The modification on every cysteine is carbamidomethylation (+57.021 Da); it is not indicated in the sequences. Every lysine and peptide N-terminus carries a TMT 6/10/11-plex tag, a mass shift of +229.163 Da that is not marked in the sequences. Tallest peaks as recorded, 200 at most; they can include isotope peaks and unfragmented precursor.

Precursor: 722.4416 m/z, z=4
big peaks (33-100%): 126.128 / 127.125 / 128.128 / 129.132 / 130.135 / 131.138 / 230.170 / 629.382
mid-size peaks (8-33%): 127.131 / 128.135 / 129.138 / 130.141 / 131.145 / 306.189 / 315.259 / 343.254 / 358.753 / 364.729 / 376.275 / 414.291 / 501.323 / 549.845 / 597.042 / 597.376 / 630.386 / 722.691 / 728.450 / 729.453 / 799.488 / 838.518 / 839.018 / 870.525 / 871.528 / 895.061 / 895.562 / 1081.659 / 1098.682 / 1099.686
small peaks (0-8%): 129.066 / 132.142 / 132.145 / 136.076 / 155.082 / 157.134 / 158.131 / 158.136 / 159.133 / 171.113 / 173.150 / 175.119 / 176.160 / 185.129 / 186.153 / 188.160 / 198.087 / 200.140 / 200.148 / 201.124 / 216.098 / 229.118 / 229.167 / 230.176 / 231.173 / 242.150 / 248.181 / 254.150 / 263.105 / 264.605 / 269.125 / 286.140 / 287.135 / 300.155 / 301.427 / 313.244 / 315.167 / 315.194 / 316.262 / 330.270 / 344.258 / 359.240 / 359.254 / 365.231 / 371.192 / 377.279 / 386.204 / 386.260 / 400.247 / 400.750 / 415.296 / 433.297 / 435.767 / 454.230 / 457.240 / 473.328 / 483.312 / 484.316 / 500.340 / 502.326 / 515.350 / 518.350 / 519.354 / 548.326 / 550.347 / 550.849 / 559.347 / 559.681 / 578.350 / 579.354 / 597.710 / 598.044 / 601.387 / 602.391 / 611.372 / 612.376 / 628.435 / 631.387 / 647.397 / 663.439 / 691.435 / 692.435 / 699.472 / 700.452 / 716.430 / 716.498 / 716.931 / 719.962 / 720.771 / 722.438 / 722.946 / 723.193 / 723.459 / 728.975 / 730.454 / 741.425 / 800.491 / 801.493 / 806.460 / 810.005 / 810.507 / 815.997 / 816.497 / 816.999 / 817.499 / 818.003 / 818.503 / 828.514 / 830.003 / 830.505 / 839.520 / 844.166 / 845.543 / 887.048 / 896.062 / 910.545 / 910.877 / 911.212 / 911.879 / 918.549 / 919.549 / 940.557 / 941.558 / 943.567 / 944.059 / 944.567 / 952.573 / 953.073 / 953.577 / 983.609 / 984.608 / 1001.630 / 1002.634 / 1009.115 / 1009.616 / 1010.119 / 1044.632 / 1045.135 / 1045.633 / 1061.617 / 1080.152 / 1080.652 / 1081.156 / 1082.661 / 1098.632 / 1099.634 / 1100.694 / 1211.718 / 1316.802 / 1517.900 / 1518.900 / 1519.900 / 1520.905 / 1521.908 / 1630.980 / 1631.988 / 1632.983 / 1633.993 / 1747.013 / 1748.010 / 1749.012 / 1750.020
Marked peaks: {"126.128": "tag reporter", "127.125": "tag reporter", "127.131": "tag reporter", "128.128": "tag reporter", "128.135": "tag reporter", "129.132": "tag reporter", "129.138": "tag reporter", "130.135": "tag reporter", "130.141": "tag reporter", "131.138": "tag reporter", "131.145": "tag reporter", "132.142": "tag reporter 13C", "136.076": "imm. Y", "155.082": "internal-PG", "157.134": "internal-AL-CO", "171.113": "internal-VA", "185.129": "internal-AL", "198.087": "internal-SQ-H2O", "201.124": "internal-LD-CO", "216.098": "internal-SQ", "229.118": "internal-LD", "230.170": "tag ion", "231.173": "tag ion 13C", "242.150": "internal-VAA", "254.150": "internal-PGV", "269.125": "internal-ASQ-H2O", "286.140": "internal-DLG", "287.135": "internal-ASQ", "300.155": "internal-ALD", "315.167": "internal-SQV", "315.259": "a1", "316.262": "a1 13C", "343.254": "b1", "344.258": "b1 13C", "358.753": "y4²⁺", "359.254": "y4²⁺ 13C", "371.192": "internal-AALD", "376.275": "y1", "377.279": "y1 13C", "386.204": "internal-ASQV", "414.291": "b2", "415.296": "b2 13C", "454.230": "internal-PGVEA", "473.328": "a3", "483.312": "b3-H2O", "484.316": "b3-H2O 13C", "501.323": "b3", "502.326": "b3 13C", "515.350": "y2-NH3", "549.845": "y8²⁺", "550.347": "y8²⁺ 13C", "550.849": "y8²⁺ 13C2", "559.347": "y11³⁺", "559.681": "y11³⁺ 13C", "578.350": "internal-GYK", "579.354": "internal-GYK 13C", "597.042": "y12³⁺", "597.376": "y12³⁺ 13C", "597.710": "y12³⁺ 13C2", "598.044": "y12³⁺ 13C3", "601.387": "a4", "602.391": "a4 13C", "611.372": "b4-H2O", "612.376": "b4-H2O 13C", "628.435": "y3-NH3", "629.382": "b4", "630.386": "b4 13C", "631.387": "b4 13C2", "691.435": "internal-LGYK", "692.435": "internal-LGYK 13C", "699.472": "y4-NH3", "700.452": "a5", "716.498": "y4", "719.962": "y9-NH3²⁺", "722.438": "parent⁴⁺", "722.691": "parent⁴⁺ 13C", "722.946": "parent⁴⁺ 13C2", "723.193": "parent⁴⁺ 13C3", "728.450": "b5", "729.453": "b5 13C", "730.454": "b5 13C2", "799.488": "b6", "800.491": "b6 13C", "801.493": "b6 13C2", "810.005": "y10²⁺", "810.507": "y10²⁺ 13C", "828.514": "y5-NH3", "830.003": "y11-NH3²⁺", "830.505": "y11-NH3²⁺ 13C", "838.518": "y11²⁺", "839.018": "y11²⁺ 13C", "839.520": "y11²⁺ 13C2", "845.543": "y5", "870.525": "b7", "871.528": "b7 13C", "895.061": "y12²⁺", "895.562": "y12²⁺ 13C", "896.062": "y12²⁺ 13C2", "943.567": "b14²⁺", "952.573": "y13²⁺", "953.073": "y13²⁺ 13C", "953.577": "y13²⁺ 13C2", "983.609": "b8", "984.608": "b8 13C", "1001.630": "y7", "1002.634": "y7 13C", "1009.115": "y14²⁺", "1009.616": "y14²⁺ 13C", "1010.119": "y14²⁺ 13C2", "1044.632": "y15²⁺", "1045.135": "y15²⁺ 13C", "1045.633": "y15²⁺ 13C2", "1080.152": "y16²⁺", "1080.652": "y16²⁺ 13C", "1081.156": "y16²⁺ 13C2", "1081.659": "y8-NH3", "1082.661": "y8-NH3 13C", "1098.632": "b9", "1098.682": "y8", "1099.634": "b9 13C", "1099.686": "y8 13C", "1100.694": "y8 13C2", "1211.718": "b10"}
Sequence: IASQVAALDLGYKPGVEAIRK (99%)
Molecular formula: C123[13C]12H227N30[15N]3O35 | Error: +2.1 ppm | Backbone bonds with an ion: 16 of 20 | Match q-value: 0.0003 | Protein: NADH-ubiquinone oxidoreductase 75 kDa subunit, mitochondrial (Ndufs1, Q91VD9) | Residues: 519-539 | Protein's organism: Mus musculus | Stretches of unproven order: Y12-K13, G15-V16, A18-R20

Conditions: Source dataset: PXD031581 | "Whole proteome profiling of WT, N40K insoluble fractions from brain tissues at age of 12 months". The sample is from Mus musculus. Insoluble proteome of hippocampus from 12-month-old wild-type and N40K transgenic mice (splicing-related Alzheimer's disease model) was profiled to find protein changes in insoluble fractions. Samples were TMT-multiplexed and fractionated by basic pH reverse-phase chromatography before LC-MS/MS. Recorded for this sample: run type: fraction series; material: hippocampus; time: 12 months of age; extract: RIPA-insoluble fraction (8 M urea, 2% SDS); tmt mix: wild type and N40K transgenic; fraction: 29. Digest: trypsin. Acquisition: HCD on Q Exactive HF.